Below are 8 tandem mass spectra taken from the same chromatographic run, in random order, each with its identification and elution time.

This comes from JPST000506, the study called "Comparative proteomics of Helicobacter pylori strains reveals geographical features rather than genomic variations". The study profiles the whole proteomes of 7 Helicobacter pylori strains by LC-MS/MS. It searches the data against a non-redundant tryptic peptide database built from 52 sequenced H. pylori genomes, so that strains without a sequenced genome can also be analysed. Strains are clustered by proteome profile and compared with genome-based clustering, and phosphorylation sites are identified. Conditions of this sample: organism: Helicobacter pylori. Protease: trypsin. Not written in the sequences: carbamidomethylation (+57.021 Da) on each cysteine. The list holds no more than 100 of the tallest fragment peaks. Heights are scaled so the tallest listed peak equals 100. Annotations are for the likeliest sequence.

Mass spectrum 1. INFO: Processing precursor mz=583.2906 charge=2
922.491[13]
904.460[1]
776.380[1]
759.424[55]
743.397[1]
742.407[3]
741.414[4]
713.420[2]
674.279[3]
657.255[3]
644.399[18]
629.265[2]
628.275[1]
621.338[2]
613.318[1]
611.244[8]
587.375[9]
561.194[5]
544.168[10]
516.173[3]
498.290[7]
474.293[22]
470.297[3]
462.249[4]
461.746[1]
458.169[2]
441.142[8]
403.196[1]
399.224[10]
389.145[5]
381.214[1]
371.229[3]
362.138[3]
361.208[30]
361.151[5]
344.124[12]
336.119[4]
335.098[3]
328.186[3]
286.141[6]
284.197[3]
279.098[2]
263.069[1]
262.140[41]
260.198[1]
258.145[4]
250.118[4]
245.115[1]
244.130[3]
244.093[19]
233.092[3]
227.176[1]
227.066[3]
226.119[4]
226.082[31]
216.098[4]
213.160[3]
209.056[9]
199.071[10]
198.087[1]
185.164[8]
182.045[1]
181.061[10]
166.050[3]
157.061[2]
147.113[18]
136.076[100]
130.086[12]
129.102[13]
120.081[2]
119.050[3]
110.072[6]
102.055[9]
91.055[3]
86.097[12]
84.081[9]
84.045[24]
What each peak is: y1 +K 147.113 | y2 +D 262.140 | y3 +V 361.208 | y4 +L 474.293 | y5 +L 587.375 | y6 +G 644.399 | y1-H2O 129.102 | y1-NH3 130.086 | y2-H2O 244.130 | y2-NH3 245.115 | y7-NH3 741.414 | b2-H2O 227.066 | b5-H2O 561.194 | b6-H2O 674.279 | a1 102.055 | int(LV-CO) 185.164 | int(LV) 213.160 | int(LL) 227.176 | int(DY) 279.098 | int(GLL) 284.197 | int(LVD) 328.186 | Imm-E-H2O 84.045 | Imm-K-NH3 84.081 | Imm-L/I 86.097 | Imm-Y 136.076
Leading candidate: EDYNGLLVDK (confidence 0.99)
tR = 79.2 min

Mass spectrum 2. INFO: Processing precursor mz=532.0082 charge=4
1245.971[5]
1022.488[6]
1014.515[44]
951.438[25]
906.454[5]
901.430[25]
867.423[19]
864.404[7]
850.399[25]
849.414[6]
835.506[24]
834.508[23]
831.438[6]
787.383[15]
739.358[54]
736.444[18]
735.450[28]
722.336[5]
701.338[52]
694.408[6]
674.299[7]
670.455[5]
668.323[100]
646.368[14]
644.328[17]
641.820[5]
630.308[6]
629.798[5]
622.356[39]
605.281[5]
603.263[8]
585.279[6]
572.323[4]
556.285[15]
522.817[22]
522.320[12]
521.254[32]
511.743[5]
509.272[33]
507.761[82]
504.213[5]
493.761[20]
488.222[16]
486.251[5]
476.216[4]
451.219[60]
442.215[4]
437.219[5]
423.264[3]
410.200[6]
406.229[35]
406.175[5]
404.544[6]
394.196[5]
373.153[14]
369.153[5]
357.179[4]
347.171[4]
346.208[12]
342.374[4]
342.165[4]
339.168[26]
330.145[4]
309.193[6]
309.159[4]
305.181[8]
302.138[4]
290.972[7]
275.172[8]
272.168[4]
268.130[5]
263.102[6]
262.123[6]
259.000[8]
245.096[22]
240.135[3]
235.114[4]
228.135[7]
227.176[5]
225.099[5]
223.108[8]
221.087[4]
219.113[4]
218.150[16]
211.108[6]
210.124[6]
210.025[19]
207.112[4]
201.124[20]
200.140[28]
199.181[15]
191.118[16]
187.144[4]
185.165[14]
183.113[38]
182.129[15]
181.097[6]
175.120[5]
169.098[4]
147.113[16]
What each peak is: y1 +K 147.113 | y4 +AST 406.229 | y5 +D 521.254 | y6 +F 668.323 | y7 +A 739.358 | y8 +Q 867.423 | b4 369.153 | b6 +PH 603.263 | b6^2 302.138 | b7 +A 674.299 | b8 +L 787.383 | b8^2 394.196 | b9 +N 901.430 | b9^2 451.219 | b10 +L 1014.515 | b10^2 507.761 | b11^2 +P 556.285 | b12^2 +M[Oxidation] 629.798 | y7-NH3 722.336 | y8-H2O 849.414 | y8-NH3 850.399 | b9-H2O^2 442.215 | int(QAF) 347.171 | int(PM[Oxidation]Q) 373.153 | int(PHALNL) 646.368
Leading candidate: GSSHPHALNLPM[Oxidation]QAFDASTK (confidence 0.99)
tR = 89.5 min

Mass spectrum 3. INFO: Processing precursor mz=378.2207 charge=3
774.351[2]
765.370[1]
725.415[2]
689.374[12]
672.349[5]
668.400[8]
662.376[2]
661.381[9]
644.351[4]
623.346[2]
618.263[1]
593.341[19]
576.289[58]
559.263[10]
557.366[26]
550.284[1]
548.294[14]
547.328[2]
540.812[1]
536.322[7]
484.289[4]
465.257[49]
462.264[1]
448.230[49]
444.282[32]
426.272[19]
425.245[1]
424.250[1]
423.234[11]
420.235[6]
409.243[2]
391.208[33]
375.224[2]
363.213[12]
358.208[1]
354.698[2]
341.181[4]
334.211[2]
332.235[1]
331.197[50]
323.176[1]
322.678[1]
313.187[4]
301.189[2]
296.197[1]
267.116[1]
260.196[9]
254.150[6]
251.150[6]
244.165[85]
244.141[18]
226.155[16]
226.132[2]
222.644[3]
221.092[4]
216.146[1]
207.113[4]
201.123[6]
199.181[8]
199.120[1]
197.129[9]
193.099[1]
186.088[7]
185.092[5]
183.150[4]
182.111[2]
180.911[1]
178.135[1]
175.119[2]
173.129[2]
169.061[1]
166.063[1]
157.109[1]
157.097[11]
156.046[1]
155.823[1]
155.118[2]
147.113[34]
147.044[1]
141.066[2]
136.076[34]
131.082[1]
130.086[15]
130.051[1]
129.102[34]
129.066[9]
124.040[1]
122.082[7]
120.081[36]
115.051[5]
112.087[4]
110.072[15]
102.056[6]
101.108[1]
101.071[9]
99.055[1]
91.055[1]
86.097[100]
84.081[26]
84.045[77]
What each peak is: y1 +K 147.113 | y2 +P 244.165 | y3 +S 331.197 | y4 +L 444.282 | y4^2 222.644 | y5 +L 557.366 | b2 +RS 244.141 | b3 +F 391.208 | b4 +G 448.230 | b5 +Q 576.289 | b6 +L 689.374 | y1-H2O 129.102 | y1-NH3 130.086 | y2-H2O 226.155 | y3-H2O 313.187 | y3-H2O^2 157.097 | y4-H2O 426.272 | y6-NH3 668.400 | y6-H2O^2 334.211 | y7-NH3 725.415 | b2-H2O 226.132 | b5-NH3 559.263 | b6-NH3 672.349 | a2 216.146 | a3 363.213 | a4 420.235 | a5 548.294 | a6 661.381 | int(LS-CO) 173.129 | int(SP) 185.092 | int(GQ) 186.088 | int(LS) 201.123 | Imm-Q-NH3 84.045 | Imm-K-NH3 84.081 | Imm-L/I 86.097 | Imm-Q 101.071 | Imm-K 101.108 | Imm-R-NH3 112.087 | Imm-F 120.081
Leading candidate: RSFGQLLSPK (confidence 0.99)
tR = 76.9 min

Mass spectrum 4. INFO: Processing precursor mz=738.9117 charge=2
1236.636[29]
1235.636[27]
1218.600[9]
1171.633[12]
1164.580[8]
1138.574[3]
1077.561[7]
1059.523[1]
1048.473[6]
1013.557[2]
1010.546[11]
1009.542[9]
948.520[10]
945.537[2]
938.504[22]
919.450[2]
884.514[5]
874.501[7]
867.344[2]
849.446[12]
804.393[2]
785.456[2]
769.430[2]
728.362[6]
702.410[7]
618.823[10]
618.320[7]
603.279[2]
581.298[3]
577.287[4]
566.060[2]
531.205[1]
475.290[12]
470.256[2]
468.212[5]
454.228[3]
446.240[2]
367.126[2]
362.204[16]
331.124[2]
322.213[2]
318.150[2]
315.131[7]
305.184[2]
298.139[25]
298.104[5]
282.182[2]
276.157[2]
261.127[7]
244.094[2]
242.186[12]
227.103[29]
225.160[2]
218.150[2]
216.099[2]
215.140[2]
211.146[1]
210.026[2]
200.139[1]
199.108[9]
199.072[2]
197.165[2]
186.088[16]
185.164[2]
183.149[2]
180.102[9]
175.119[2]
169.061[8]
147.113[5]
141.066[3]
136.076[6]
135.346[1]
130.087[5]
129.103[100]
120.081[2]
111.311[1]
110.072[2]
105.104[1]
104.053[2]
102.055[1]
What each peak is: y1 +K 147.113 | y4 +M[Oxidation]SS 468.212 | y5 +L 581.298 | y6 +F 728.362 | y8 +PI 938.504 | y9 +A 1009.542 | y10 +E 1138.574 | y11 +P 1235.636 | y11^2 618.320 | b2 +LK 242.186 | y1-H2O 129.103 | y1-NH3 130.087 | y8-CH4SO 874.501 | y9-CH4SO 945.537 | y11-CH4SO 1171.633 | y11-NH3 1218.600 | b2-NH3 225.160 | b3-NH3 322.213 | int(API) 282.182 | int(PEA) 298.139 | Imm-E 102.055 | Imm-M 104.053 | Imm-F 120.081 | y11^2 iso1 618.823 | y9 iso1 1010.546 | y11 iso1 1236.636
Leading candidate: LKPEAPIFLM[Oxidation]SSK (confidence 0.99)
Probable second peptide in the scan: ANESEVM[Oxidation]NIIGSAK, 2+, precursor 739.86. Ions: b2 186.088 | y2 218.150 | y3 305.184 | b3 315.131 | y4 362.204 | y5 475.290 | b5 531.205 | y7 702.410 | y8 849.446 | y9 948.520 | y10 1077.561
tR = 115.3 min

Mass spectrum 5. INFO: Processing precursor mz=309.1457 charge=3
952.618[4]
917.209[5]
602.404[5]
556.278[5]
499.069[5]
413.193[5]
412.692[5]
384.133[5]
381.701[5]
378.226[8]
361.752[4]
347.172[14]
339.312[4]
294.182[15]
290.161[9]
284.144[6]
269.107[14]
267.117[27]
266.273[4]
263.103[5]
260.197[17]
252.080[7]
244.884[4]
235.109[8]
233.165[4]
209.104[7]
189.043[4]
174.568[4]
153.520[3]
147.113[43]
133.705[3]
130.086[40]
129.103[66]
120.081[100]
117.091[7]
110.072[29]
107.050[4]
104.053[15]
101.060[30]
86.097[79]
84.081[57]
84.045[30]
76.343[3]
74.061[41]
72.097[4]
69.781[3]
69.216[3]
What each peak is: y1 +K 147.113 | y1^2 74.061 | y2 +F 294.182 | y4 +DF 556.278 | y5^2 +H 347.172 | y6^2 +M 412.692 | y1-H2O 129.103 | y1-NH3 130.086 | int(MHD) 384.133 | Imm-K-NH3 84.081 | Imm-M 104.053 | Imm-H 110.072 | Imm-F 120.081 | y6^2 iso1 413.193
Leading candidate: TMHDFFK (confidence 0.99)
tR = 62.2 min

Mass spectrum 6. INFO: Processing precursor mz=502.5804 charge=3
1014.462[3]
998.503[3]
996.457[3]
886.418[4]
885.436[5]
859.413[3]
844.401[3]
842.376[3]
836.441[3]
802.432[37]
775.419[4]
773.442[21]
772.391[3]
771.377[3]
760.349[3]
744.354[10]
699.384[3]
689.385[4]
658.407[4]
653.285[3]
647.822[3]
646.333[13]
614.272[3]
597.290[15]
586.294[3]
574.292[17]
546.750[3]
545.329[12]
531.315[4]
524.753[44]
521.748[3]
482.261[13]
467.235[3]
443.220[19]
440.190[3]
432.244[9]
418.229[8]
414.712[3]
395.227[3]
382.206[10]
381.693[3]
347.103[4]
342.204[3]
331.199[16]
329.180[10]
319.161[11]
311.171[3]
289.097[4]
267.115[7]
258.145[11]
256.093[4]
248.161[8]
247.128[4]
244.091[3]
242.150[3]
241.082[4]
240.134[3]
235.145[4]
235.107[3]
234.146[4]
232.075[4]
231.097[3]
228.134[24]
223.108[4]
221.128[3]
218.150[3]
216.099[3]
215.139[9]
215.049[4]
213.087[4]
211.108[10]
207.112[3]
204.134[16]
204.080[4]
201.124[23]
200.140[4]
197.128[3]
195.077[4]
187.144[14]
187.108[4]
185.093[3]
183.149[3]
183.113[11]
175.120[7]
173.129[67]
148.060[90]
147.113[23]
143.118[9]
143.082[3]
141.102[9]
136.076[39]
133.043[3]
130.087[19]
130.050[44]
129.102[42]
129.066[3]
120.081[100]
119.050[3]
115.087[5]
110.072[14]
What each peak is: y1 +E 148.060 | y2 +V 247.128 | y8^2 440.190 | b2 +IN 228.134 | b3 +T 329.180 | b8^2 418.229 | b9 +Y 998.503 | y1-H2O 130.050 | y6-H2O 653.285 | b2-NH3 211.108 | b3-H2O 311.171 | b4-H2O 382.206 | a2 200.140 | Imm-H 110.072 | Imm-Y 136.076
Leading candidate: INTAINAHYSSSVE (confidence 0.99)
tR = 65.1 min

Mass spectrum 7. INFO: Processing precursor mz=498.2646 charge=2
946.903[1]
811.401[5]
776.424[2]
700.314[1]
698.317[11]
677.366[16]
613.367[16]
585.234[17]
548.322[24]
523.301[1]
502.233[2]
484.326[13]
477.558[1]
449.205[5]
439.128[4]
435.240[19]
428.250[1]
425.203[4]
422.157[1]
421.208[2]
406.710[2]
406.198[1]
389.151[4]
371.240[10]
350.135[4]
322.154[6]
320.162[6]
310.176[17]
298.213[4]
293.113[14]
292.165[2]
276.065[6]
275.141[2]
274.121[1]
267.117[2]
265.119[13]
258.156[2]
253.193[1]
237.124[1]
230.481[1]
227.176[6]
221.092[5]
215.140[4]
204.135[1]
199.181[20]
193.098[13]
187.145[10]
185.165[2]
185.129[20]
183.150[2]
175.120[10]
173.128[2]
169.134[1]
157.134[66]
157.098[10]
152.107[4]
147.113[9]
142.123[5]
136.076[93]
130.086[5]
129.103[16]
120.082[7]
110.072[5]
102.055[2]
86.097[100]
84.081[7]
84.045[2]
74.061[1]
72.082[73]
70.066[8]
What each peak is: y1 +K 147.113 | y2 +Y 310.176 | y3 +D 425.203 | y4 +C 585.234 | y5 +I 698.317 | y6 +L 811.401 | b2 +AL 185.129 | b3 +L 298.213 | y1-H2O 129.103 | y1-NH3 130.086 | y2-H2O 292.165 | a2 157.134 | int(LL-CO) 199.181 | int(LL) 227.176 | int(IC) 274.121 | int(CD) 276.065 | int(ICD) 389.151 | int(CDY) 439.128 | int(LICD) 502.233 | Imm-K-NH3 84.081 | Imm-L/I 86.097 | Imm-Y 136.076
Leading candidate: ALLICDYK (confidence 0.99)
tR = 109.7 min

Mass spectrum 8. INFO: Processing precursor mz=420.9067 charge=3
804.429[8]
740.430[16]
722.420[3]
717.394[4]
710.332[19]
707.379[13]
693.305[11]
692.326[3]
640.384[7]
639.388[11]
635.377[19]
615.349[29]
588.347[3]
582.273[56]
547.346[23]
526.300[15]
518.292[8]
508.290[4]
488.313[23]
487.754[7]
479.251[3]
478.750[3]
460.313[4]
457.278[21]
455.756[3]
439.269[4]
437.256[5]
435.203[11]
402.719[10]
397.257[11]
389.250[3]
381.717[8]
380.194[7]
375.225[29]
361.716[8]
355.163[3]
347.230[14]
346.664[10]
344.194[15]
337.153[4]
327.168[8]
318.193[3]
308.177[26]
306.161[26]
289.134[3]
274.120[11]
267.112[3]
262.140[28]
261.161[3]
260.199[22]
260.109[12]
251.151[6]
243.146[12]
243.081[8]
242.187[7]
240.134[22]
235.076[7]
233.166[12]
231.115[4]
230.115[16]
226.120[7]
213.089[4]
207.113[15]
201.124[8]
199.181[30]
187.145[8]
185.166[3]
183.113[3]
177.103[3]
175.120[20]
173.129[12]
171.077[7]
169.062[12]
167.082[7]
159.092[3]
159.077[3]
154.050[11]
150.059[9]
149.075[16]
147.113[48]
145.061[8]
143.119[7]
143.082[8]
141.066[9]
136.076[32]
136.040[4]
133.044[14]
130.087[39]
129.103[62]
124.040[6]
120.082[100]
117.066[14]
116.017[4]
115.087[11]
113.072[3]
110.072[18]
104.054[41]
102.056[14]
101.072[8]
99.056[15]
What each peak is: y1 +K 147.113 | y2 +I 260.199 | y3 +S 347.230 | y4 +L 460.313 | y5 +S 547.346 | y6 +C 707.379 | y7 +P 804.429 | y7^2 402.719 | b2 +KN 243.146 | b3 +T 344.194 | b4 +L 457.278 | y1-H2O 129.103 | y1-NH3 130.087 | y2-H2O 242.187 | b2-NH3 226.120 | b2-H2O^2 113.072 | b3-NH3 327.168 | b4-H2O 439.269 | Imm-C(cam) 133.044
Leading candidate: KNTLPCSLSIK (confidence 0.90)
tR = 59.8 min